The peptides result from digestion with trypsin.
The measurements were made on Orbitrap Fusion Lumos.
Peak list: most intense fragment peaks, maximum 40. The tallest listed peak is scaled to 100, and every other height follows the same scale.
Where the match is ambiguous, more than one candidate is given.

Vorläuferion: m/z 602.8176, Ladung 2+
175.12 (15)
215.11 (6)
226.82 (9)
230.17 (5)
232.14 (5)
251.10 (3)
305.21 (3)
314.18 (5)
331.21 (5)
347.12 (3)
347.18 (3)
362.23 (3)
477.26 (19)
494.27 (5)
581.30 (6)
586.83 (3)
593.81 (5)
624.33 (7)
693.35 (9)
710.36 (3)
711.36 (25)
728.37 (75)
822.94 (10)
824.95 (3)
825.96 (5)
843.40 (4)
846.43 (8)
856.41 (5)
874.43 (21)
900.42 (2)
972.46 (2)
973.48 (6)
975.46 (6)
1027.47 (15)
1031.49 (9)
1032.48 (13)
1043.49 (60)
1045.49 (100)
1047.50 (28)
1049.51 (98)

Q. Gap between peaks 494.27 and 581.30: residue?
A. The difference is 87.03, which corresponds to serine (S), residue mass 87.03.

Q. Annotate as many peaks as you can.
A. 175.12: y1+ +R | 232.14: y2+ +G | 331.21: y3+ +V | 494.27: y4+ +Y | 581.30: y5+ +S | 728.37: y6+ +F | 843.40: y7+ +D | 362.23: b1+ +(+304.21)-G | 477.26: b2+ +D | 624.33: b3+ +F | 711.36: b4+ +S | 874.43: b5+ +Y | 973.48: b6+ +V | 215.11: y2-NH3+ | 314.18: y3-NH3+ | 710.36: y6-H2O+ | 693.35: b4-H2O+ | 856.41: b5-H2O+ | 846.43: a5+ | 593.81: precursor-H2O++ | 305.21: intact tag

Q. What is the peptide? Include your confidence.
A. (+304.21)-GDFSYVGR - confident